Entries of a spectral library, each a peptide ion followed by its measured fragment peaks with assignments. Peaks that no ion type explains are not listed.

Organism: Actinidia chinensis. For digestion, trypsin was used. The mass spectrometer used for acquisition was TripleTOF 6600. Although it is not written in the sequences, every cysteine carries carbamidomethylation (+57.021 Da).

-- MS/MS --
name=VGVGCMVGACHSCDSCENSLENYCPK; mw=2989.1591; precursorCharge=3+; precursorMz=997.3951
m/z (Th)	Relative	Ion
157.098	7	b2+
218.061	9	int(GC)
244.167	23	y2+
404.194	25	y3+
448.169	12	int(VGCM)
473.220	9	b5+
567.257	9	y4+
576.263	18	a6+
586.245	9	b6-H2O+
604.260	25	b6+
681.308	16	y5+
703.320	19	b7+
745.784	7	b14++
792.334	7	y6-H2O+
810.343	35	y6+
923.427	18	y7+
931.856	9	y15++
933.848	9	b17++
991.397	16	b10+
1010.452	42	y8+
1025.385	8	b19-H2O++
1080.395	9	y17++
1107.473	9	y9-NH3+
1124.510	21	y9+
1135.425	9	y19-H2O++
1144.431	89	y19++
1253.558	21	y10+
1330.998	12	y22-NH3++
1365.492	9	b24-NH3++
1413.581	9	y11+
1446.048	9	y25++
2386.922	35	y20+
2499.955	7	y21-H2O+
2517.952	35	y21+
2678.009	16	y22+
2716.996	9	y23-H2O+
2735.013	48	y23+
2834.071	7	y24+
2990.170	100	parent+
Certainty: 99%

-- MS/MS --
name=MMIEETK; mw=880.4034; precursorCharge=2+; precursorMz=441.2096
m/z (Th)	Relative	Ion
104.052	11	imm. M
147.110	1	y1+
235.093	31	a2+
248.159	7	y2+
263.086	16	b2+
372.177	2	int(IEE)
376.180	1	b3+
377.205	1	y3+
432.695	1	parent-NH3++
506.247	15	y4+
619.330	100	y5+
732.355	2	y6-H2O+
750.372	55	y6+
Certainty: 99%

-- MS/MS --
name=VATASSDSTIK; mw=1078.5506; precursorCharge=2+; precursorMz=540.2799
m/z (Th)	Relative	Ion
129.101	3	y1-H2O+
143.115	13	a2+
171.113	24	b2+
254.152	6	b3-H2O+
272.163	12	b3+
325.185	10	b4-H2O+
446.223	14	y9-H2O++
448.278	6	y4+
455.225	10	y9++
531.275	65	parent-H2O++
563.300	4	y5+
650.333	21	y6+
737.366	69	y7+
808.403	43	y8+
891.447	2	y9-H2O+
909.453	100	y9+
915.432	4	b10-H2O+
962.486	7	y10-H2O+
980.501	20	y10+
Certainty: 99%